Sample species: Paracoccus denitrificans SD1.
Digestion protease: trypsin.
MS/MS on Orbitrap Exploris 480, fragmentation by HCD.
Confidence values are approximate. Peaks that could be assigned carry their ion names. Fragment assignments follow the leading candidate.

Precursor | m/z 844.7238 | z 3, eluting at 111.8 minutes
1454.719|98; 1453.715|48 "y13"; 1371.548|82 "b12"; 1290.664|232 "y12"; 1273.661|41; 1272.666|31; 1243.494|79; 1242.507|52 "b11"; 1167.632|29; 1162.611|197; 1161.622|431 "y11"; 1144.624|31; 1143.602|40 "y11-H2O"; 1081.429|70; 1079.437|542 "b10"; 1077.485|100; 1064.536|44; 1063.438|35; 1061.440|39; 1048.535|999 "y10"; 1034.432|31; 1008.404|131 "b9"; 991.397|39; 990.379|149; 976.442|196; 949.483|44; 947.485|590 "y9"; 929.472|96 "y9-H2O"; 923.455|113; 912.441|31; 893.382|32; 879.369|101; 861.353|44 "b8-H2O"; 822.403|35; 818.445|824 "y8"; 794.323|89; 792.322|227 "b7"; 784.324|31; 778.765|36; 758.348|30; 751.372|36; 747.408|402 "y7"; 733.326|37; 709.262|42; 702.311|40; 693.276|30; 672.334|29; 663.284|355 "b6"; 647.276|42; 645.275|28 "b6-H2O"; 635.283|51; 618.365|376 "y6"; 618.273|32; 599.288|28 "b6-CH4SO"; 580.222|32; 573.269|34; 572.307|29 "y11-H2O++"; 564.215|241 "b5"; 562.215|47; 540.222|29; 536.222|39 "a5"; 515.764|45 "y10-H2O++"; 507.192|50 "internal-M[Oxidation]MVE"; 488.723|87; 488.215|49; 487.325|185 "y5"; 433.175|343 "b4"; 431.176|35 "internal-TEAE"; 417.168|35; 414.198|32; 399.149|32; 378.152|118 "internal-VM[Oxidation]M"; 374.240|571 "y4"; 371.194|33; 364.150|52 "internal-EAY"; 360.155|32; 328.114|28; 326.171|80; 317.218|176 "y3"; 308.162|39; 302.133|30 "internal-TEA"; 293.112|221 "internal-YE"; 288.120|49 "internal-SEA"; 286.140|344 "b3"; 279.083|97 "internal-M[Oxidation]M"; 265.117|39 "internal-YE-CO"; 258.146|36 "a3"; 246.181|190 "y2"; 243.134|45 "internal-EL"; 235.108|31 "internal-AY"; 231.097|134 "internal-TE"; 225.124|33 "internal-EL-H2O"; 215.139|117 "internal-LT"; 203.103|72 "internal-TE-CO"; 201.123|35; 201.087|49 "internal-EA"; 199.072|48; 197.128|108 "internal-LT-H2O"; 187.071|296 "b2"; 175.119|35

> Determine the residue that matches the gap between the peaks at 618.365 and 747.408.
Gap: 129.043 | Match: glutamate (E) | Residue mass: 129.043

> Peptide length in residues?
23 residues.

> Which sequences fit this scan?
DAVM[Oxidation]MVESEAYELTEAEMLGAVK
Confidence: 0.95

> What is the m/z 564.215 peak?
The identity of the m/z 564.215 peak is b5: the first 5 residues (DAVMM), charge 1+.

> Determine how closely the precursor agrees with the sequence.
Theory gives m/z 844.7233; the error is then +0.6 ppm.